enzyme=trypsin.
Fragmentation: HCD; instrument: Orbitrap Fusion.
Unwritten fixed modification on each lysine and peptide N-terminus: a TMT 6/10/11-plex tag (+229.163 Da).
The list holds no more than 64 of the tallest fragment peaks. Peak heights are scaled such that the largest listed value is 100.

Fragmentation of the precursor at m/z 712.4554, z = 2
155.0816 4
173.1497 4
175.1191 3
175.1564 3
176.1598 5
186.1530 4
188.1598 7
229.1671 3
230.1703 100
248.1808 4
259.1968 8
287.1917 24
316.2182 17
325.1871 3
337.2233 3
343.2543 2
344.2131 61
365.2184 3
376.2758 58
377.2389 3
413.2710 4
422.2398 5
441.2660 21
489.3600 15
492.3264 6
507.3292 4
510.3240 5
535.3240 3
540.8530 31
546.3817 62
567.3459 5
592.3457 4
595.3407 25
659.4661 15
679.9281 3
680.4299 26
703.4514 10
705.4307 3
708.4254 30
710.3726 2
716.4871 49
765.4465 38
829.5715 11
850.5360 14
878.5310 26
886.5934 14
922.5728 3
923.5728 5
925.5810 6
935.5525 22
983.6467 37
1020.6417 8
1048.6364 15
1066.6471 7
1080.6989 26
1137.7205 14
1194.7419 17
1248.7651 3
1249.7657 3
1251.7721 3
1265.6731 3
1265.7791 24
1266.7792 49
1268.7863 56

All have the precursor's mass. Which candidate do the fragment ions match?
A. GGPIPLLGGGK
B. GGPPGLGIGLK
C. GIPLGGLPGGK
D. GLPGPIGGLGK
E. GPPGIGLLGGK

B = GGPPGLGIGLK. Matched b and y ion counts: 10 for A, 21 for B, 4 for C, 6 for D and 7 for E.

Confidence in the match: 0.99
What each peak is: internal-GP at 155.0816; intact tag at 230.1703; a1 at 259.1968; b1 at 287.1917; a2 at 316.2182; internal-PGLG at 325.1871; b2 at 344.2131; internal-PPGL at 365.2184; y1 at 376.2758; a3 at 413.2710; internal-PPGLG at 422.2398; b3 at 441.2660; y2 at 489.3600; y8 2+ at 492.3264; internal-PPGLGI at 535.3240; y9 2+ at 540.8530; y3 at 546.3817; a5 at 567.3459; b5 at 595.3407; y4 at 659.4661; a6 at 680.4299; parent-H2O 2+ at 703.4514; b6 at 708.4254; y5 at 716.4871; b7 at 765.4465; y6 at 829.5715; a8 at 850.5360; b8 at 878.5310; y7 at 886.5934; b9 at 935.5525; y8 at 983.6467; a10 at 1020.6417; b10 at 1048.6364; y9 at 1080.6989; y10 at 1137.7205